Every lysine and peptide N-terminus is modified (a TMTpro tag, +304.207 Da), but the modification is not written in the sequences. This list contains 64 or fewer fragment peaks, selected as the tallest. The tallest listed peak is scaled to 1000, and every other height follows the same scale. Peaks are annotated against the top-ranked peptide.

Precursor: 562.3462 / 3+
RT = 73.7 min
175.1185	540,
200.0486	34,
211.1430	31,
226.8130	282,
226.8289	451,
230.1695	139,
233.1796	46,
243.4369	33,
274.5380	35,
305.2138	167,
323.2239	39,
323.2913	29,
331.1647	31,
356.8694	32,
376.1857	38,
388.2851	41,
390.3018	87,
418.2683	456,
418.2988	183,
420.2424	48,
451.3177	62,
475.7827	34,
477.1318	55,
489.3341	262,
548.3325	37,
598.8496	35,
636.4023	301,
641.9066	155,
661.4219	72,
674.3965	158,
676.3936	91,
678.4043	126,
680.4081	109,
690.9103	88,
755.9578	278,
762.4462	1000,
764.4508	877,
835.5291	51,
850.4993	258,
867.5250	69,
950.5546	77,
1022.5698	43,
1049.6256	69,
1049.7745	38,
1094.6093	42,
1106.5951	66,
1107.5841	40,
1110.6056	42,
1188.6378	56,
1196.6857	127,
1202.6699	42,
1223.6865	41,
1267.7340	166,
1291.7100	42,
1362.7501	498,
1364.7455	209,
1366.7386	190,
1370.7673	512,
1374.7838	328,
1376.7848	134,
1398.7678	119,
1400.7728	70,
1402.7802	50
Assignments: 175.1185 y1; 835.5291 y4; 418.2683 y4^2; 950.5546 y5; 475.7827 y5^2; 1049.6256 y6; 1196.6857 y7; 598.8496 y7^2; 1267.7340 y8; 418.2988 b1; 489.3341 b2; 636.4023 b3; 850.4993 b5; 641.9066 b6^2; 755.9578 b8^2; 390.3018 a1; 661.4219 N(+0.98)KL internal; 305.2138 tag ion
Matches:
  LAFVN(+0.98)KLDR (0.99)
Theoretical neutral mass: 1684.0169 Da
Error: -0.1 ppm
Matched intensity: 34%
Backbone bonds with an ion: 7 of 8
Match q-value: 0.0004
Species: Bdellovibrio bacteriovorus
Measured neutral mass: 1684.017 Da
Order not fixed by the main ion series: L7-D8

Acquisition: Peptides were generated by digestion with trypsin. Acquired on Orbitrap Fusion Lumos.